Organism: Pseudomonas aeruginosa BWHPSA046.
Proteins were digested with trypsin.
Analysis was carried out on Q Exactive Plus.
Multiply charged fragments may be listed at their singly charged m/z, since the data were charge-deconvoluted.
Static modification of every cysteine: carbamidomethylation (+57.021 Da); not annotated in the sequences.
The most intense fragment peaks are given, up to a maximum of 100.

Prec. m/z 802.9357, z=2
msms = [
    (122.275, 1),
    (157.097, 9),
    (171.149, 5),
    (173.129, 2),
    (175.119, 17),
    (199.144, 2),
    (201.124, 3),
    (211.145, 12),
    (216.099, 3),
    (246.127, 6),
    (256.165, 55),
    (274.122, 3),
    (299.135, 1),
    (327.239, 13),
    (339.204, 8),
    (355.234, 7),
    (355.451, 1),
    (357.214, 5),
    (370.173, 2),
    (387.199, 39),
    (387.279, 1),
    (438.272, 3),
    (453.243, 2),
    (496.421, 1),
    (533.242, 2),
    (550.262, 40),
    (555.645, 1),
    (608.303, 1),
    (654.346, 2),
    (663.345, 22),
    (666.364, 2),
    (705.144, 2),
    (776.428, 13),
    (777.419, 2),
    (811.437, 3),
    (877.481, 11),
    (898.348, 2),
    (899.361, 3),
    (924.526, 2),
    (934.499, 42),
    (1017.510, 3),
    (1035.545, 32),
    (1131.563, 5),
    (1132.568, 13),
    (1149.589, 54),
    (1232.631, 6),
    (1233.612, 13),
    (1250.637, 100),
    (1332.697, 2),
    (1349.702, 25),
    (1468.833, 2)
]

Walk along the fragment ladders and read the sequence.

The precursor ion (m/z 802.9357, charge 2+) has a neutral mass of 1603.857 Da.

y series | from C-terminus | start H2O + H+ (19.018):
y1 175.119: +156.101 = R
y3 387.199: +212.080 = maybe D + P; order not shown
y4 550.262: +163.063 = Y
y5 663.345: +113.083 = L/I
y6 776.428: +113.083 = L/I
y7 877.481: +101.053 = T
y8 934.499: +57.018 = G
y9 1035.545: +101.046 = T
y10 1149.589: +114.044 = N
y11 1250.637: +101.048 = T
y12 1349.702: +99.065 = V
MH+ exceeds the last y ion by 255.16, corresponding to maybe R + V; order not shown

Start at 1.007 (a proton) and follow the b series from the N-terminus:
b? 157.097: +156.090 = maybe R, or G + V; order not shown
b? 256.165: +99.068 = V
b? 355.234: +99.069 = V

That gives (156.090 Da)VVTNTGTLLY(212.080 Da)R; these steps do not settle the rest. L stands for leucine or isoleucine, which have the same mass.

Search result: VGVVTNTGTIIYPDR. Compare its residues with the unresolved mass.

VG weighs 156.090, for the gap of 156.090.
PD weighs 212.080, for the gap of 212.080.
Calculated mass 1603.857 Da; observed 1603.857 Da.

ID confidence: secure
Interpreted peaks: 175.119 (y1); 387.199 (y3); 550.262 (y4); 663.345 (y5); 776.428 (y6); 877.481 (y7); 934.499 (y8); 1035.545 (y9); 1149.589 (y10); 1250.637 (y11); 1349.702 (y12); 157.097 (b2); 256.165 (b3); 355.234 (b4); 370.173 (y3-NH3); 1132.568 (y10-NH3); 1232.631 (y11-H2O); 1233.612 (y11-NH3); 438.272 (b5-H2O); 654.346 (b7-NH3); 811.437 (b9-H2O); 327.239 (a4); 171.149 (int(VV-CO)); 173.129 (int(VT-CO)); 199.144 (int(VV)); 201.124 (int(VT)); 216.099 (int(TN)); 357.214 (int(GVVT))